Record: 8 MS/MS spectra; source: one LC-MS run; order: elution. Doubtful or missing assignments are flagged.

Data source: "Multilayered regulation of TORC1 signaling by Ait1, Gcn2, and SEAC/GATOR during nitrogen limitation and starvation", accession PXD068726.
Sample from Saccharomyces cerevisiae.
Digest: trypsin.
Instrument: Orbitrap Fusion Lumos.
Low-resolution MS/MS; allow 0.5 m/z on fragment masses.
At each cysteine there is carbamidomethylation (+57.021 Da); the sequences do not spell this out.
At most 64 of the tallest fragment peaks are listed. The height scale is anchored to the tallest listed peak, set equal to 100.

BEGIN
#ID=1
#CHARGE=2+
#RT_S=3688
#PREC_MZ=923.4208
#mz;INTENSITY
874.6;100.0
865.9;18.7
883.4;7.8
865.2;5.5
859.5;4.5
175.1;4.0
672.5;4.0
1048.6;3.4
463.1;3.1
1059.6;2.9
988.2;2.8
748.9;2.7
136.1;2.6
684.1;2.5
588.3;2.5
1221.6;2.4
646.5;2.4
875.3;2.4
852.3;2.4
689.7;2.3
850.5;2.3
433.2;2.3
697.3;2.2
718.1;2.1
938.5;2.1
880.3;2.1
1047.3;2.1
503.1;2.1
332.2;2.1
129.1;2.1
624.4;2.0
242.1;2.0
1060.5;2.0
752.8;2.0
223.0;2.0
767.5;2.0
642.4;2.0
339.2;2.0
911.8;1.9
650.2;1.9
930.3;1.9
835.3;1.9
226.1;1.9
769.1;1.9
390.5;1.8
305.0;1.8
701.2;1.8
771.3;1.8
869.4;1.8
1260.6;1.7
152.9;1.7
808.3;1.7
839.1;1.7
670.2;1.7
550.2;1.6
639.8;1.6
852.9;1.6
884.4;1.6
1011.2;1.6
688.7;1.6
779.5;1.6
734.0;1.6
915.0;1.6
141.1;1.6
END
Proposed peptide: RLS(ph)TSSSPSSSPMSAQR
Confidence: speculative
Also possible: RLSTS(ph)SSPSSSPMSAQR, speculative; RLSTSSS(ph)PSSSPMSAQR, speculative; RLST(ph)SSSPSSSPMSAQR, speculative
Localization is not certain.
Peak annotations (best match):
| m/z | ion |
|---|---|
| 175.1 | y1 |
| 1221.6 | y12 |
| 339.2 | b3-H3PO4 |
| 1059.6 | b11-H3PO4 |
| 129.1 | a1 |
| 242.1 | a2 |
| 874.6 | prec-H3PO4^2+ |
| 1060.5 | b11-H3PO4 isotope |

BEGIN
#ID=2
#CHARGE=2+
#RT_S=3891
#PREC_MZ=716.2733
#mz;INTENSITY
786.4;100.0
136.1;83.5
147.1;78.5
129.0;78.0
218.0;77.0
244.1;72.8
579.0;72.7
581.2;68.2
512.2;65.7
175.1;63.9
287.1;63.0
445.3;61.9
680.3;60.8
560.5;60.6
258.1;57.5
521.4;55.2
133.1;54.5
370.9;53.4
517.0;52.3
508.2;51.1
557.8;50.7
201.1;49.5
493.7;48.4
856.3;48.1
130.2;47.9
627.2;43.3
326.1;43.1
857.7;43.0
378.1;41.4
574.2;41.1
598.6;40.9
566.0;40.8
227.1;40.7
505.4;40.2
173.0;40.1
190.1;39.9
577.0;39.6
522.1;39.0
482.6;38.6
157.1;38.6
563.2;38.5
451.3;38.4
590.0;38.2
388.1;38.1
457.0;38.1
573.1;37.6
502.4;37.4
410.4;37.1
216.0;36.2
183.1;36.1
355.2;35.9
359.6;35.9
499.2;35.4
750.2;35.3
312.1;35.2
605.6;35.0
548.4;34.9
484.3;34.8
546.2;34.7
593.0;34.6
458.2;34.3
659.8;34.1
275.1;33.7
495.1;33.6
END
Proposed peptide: GCCTS(ph)PEDGLQK
Confidence: good
Also possible: GCCT(ph)SPEDGLQK, speculative
Localization is not certain.
Modifications: phosphorylation on S5; Monoisotopic mass: 1430.5207 Da
Peak annotations (best match):
| m/z | ion |
|---|---|
| 147.1 | y1 |
| 275.1 | y2 |
| 445.3 | y4 |
| 786.4 | y7 |
| 218.0 | b2 |
| 378.1 | b3 |
| 190.1 | a2 |

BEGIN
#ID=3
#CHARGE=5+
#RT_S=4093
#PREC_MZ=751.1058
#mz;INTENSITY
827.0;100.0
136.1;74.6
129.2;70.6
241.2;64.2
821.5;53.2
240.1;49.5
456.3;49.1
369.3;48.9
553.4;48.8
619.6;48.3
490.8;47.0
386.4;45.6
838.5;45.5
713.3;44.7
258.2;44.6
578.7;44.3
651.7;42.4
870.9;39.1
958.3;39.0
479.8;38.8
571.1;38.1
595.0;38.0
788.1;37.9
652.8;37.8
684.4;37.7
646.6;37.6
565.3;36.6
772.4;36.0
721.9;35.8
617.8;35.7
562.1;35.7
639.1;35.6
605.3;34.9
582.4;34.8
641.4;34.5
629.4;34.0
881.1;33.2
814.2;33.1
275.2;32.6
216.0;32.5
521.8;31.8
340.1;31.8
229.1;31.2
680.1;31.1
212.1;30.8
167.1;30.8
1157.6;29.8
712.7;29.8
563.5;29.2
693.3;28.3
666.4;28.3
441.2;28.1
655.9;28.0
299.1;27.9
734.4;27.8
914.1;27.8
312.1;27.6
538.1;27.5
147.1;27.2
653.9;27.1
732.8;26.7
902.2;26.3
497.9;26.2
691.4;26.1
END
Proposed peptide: EQSDEDSS(ph)SSEEEEDM(ox)GQSMAKLAEKDPEFYK
Confidence: speculative
Also possible: EQSDEDSSSS(ph)EEEEDM(ox)GQSMAKLAEKDPEFYK, speculative; EQSDEDS(ph)SSSEEEEDM(ox)GQSMAKLAEKDPEFYK, speculative; EQSDEDSSS(ph)SEEEEDM(ox)GQSMAKLAEKDPEFYK, speculative
Localization is not certain.
Peak annotations (best match):
| m/z | ion |
|---|---|
| 147.1 | y1 |
| 258.2 | b2 |
| 958.3 | b8 |
| 1157.6 | b20^2+ |
| 666.4 | y5-NH3 |
| 136.1 | immonium Y |

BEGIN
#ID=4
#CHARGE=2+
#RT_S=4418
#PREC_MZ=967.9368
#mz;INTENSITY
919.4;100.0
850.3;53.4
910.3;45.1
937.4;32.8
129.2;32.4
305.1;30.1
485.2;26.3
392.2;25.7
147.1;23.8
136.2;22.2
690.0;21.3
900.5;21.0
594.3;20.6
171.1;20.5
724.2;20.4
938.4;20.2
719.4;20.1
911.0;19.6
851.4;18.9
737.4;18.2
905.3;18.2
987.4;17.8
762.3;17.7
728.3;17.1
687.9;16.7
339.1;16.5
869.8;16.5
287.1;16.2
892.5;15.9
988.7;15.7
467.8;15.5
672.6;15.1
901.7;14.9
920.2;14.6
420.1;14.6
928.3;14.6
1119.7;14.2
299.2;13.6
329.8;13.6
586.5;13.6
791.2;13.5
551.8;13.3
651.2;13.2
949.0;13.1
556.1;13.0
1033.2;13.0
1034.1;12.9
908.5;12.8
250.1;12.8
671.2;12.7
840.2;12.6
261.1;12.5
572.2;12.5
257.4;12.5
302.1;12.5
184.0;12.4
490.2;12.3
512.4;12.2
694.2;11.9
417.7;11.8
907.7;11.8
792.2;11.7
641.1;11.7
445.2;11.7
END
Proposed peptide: RVNDSYDSPLSGT(ph)ASTGK
Confidence: tentative
Also possible: RVNDSYDSPLS(ph)GTASTGK, speculative; RVNDSYDSPLSGTAS(ph)TGK, speculative
Localization is not certain.
Peak annotations (best match):
| m/z | ion |
|---|---|
| 147.1 | y1 |
| 305.1 | y3 |
| 392.2 | y4 |
| 485.2 | b4 |
| 572.2 | b5 |
| 850.3 | b7 |
| 937.4 | b8 |
| 445.2 | y5-H2O |
| 900.5 | y10-H3PO4 |
| 687.9 | b13-H3PO4^2+ |
| 129.2 | a1 |
| 136.2 | immonium Y |
| 851.4 | b7 isotope |
| 901.7 | y10-H3PO4 isotope |
| 938.4 | b8 isotope |

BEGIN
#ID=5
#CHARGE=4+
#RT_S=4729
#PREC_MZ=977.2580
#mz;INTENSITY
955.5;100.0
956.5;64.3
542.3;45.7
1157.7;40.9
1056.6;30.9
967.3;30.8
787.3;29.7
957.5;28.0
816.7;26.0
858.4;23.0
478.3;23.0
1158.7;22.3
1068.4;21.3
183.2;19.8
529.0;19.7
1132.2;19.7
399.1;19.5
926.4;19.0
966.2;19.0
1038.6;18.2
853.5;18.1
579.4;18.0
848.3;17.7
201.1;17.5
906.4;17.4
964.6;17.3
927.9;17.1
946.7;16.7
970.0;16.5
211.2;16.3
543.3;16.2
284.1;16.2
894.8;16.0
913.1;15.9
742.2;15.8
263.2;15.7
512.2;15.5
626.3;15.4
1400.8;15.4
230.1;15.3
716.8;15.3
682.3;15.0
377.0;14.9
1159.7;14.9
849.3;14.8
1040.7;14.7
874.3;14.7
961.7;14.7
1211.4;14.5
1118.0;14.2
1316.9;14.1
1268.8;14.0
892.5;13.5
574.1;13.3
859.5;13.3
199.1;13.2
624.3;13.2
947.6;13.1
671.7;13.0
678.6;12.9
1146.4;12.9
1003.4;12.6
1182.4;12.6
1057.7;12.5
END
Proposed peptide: TSPIISTAHTPQQVAQS(ph)PKAPAQETVTTPTSKPAQAR
Confidence: speculative
Also possible: TSPIISTAHT(ph)PQQVAQSPKAPAQETVTTPTSKPAQAR, speculative; TS(ph)PIISTAHTPQQVAQSPKAPAQETVTTPTSKPAQAR, speculative; TSPIIS(ph)TAHTPQQVAQSPKAPAQETVTTPTSKPAQAR, speculative
Localization is not certain.
Peak annotations (best match):
| m/z | ion |
|---|---|
| 542.3 | y5 |
| 858.4 | y8 |
| 955.5 | y9 |
| 478.3 | y9^2+ |
| 1056.6 | y10 |
| 529.0 | y10^2+ |
| 1157.7 | y11 |
| 579.4 | y11^2+ |
| 927.9 | y18^2+ |
| 1400.8 | y26^2+ |
| 399.1 | b4 |
| 512.2 | b5 |
| 1146.4 | b22^2+ |
| 1038.6 | y10-H2O |
| 1316.9 | b25-H2O^2+ |
| 682.3 | b7-H2O or b13^2+ |
| 543.3 | y5 isotope |
| 859.5 | y8 isotope |
| 956.5 | y9 isotope |
| 1057.7 | y10 isotope |
| 1158.7 | y11 isotope |

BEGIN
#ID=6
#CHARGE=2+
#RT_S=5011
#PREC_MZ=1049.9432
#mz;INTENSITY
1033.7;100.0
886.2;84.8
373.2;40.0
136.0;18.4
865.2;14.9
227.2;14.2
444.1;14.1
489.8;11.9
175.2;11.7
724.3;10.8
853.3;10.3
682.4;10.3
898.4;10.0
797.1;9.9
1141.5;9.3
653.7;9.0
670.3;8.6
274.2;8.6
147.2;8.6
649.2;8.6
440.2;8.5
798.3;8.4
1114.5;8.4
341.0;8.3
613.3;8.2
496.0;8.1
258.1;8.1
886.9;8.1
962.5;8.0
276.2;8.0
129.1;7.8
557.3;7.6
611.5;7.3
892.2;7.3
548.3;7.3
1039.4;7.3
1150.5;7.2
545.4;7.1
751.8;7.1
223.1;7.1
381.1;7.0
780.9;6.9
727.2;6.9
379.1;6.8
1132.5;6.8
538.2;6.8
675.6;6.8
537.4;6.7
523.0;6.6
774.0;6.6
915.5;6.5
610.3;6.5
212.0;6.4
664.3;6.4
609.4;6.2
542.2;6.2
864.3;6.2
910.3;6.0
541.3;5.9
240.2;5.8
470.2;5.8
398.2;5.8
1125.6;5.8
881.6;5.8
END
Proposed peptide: GESYQS(ph)AEQEIDHTAPEK
Confidence: fair
Also possible: GESY(ph)QSAEQEIDHTAPEK, speculative; GES(ph)YQSAEQEIDHTAPEK, speculative
Localization is not certain.
Peak annotations (best match):
| m/z | ion |
|---|---|
| 147.2 | y1 |
| 276.2 | y2 |
| 373.2 | y3 |
| 444.1 | y4 |
| 545.4 | y5 |
| 682.4 | y6 |
| 1039.4 | y9 |
| 649.2 | y11^2+ |
| 274.2 | b3 |
| 129.1 | y1-H2O |
| 258.1 | y2-H2O |
| 664.3 | y6-H2O |
| 1150.5 | y10-NH3 |
| 548.3 | b5-NH3 |
| 915.5 | b8-NH3 |
| 962.5 | b9-H3PO4 |
| 136.0 | immonium Y |

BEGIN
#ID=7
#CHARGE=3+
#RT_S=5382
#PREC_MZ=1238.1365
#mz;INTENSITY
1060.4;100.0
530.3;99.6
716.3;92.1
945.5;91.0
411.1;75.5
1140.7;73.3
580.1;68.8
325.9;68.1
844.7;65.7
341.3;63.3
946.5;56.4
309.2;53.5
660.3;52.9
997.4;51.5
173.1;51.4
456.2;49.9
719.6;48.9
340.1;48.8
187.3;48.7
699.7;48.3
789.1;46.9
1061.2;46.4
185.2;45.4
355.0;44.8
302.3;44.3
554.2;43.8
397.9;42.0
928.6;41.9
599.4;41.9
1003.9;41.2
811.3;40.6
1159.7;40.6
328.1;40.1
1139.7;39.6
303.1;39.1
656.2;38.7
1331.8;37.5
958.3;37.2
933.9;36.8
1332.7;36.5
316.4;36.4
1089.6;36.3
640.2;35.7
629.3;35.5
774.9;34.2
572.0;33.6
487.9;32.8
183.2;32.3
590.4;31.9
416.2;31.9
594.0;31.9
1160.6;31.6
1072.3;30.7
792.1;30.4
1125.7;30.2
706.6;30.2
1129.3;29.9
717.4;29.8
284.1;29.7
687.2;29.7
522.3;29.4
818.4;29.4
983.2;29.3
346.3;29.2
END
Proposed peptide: EAGNGEDADDNEDDDDDDDDEDGDVDTQWNLRK
Confidence: good
Modifications: none; Monoisotopic mass: 3711.3597 Da
Peak annotations:
| m/z | ion |
|---|---|
| 416.2 | y3 |
| 530.3 | y4 |
| 716.3 | y5 |
| 844.7 | y6 |
| 945.5 | y7 |
| 1159.7 | y9 |
| 1331.8 | y11 |
| 173.1 | a2 |
| 1060.4 | y8 or b20-H2O^2+ |
| 717.4 | y5 isotope |
| 946.5 | y7 isotope |
| 1160.6 | y9 isotope |
| 1332.7 | y11 isotope |

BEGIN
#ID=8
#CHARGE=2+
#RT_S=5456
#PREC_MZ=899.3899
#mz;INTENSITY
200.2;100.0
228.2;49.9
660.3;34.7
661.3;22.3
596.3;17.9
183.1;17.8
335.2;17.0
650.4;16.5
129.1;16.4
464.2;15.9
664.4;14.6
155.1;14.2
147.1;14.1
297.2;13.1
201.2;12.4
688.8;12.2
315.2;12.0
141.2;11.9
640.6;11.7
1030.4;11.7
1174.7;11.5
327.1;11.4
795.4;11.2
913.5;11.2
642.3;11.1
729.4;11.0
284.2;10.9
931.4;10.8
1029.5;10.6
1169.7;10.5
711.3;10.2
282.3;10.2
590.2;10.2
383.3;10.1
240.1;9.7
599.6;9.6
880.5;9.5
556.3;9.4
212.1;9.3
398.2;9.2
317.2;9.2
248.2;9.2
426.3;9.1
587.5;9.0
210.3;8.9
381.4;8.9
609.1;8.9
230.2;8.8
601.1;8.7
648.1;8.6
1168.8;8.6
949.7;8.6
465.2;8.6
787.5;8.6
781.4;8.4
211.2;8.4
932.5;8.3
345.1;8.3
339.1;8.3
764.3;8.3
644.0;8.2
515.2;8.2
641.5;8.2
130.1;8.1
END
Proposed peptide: NIST(ph)SSVTTS(ph)PVESTK
Confidence: speculative
Also possible: NISTSS(ph)VTTS(ph)PVESTK, speculative; NISTS(ph)SVTTS(ph)PVESTK, speculative; NIS(ph)TSSVTTS(ph)PVESTK, speculative
Localization is not certain.
Peak annotations (best match):
| m/z | ion |
|---|---|
| 147.1 | y1 |
| 248.2 | y2 |
| 335.2 | y3 |
| 464.2 | y4 |
| 660.3 | y6 |
| 1029.5 | y9 |
| 515.2 | y9^2+ |
| 228.2 | b2 |
| 315.2 | b3 |
| 129.1 | y1-H2O |
| 317.2 | y3-H2O |
| 729.4 | y7-H3PO4 |
| 931.4 | y9-H3PO4 |
| 1030.4 | y10-H3PO4 |
| 297.2 | b3-H2O |
| 398.2 | b4-H3PO4 |
| 200.2 | a2 |
| 642.3 | y6-H2O or a6 |